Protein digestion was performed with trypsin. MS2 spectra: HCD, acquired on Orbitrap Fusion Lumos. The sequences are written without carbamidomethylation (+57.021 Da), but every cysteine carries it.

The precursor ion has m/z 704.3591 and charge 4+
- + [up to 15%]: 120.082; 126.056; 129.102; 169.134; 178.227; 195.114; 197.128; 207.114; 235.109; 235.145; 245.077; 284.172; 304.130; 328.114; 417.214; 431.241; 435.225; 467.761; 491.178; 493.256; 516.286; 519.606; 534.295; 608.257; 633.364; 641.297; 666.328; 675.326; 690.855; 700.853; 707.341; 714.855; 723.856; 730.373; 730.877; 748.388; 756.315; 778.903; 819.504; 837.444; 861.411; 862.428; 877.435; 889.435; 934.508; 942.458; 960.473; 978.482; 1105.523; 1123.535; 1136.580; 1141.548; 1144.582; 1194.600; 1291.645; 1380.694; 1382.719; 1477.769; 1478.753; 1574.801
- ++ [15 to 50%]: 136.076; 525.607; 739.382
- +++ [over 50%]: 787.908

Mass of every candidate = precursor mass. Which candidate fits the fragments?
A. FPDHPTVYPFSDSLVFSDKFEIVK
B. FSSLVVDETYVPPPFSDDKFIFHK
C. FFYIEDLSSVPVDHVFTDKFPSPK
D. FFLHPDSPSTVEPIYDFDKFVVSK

(B)
Matching the b and y ions to the spectrum gives 0 for A, 20 for B, 1 for C and 0 for D.

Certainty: confident
Assigned peaks:
  284.17 y2
  431.24 y3
  467.76 y7^2+
  1136.58 y9
  1380.69 y11
  690.86 y11^2+
  739.38 y12^2+
  493.26 y12^3+
  1574.80 y13
  787.91 y13^2+
  525.61 y13^3+
  837.44 y14^2+
  235.11 b2
  435.23 b4
  534.30 b5
  633.36 b6
  748.39 b7
  877.44 b8
  978.48 b9
  1141.55 b10
  129.10 y1-H2O
  778.90 y13-H2O^2+
  304.13 b3-H2O
  417.21 b4-H2O
  516.29 b5-H2O
  730.37 b7-H2O
  960.47 b9-H2O
  1123.54 b10-H2O
  207.11 a2
  169.13 VP-CO internal
  195.11 PP internal
  197.13 VP internal
  245.08 DE internal
  641.30 PPPFSD internal
  120.08 imm. F
  136.08 imm. Y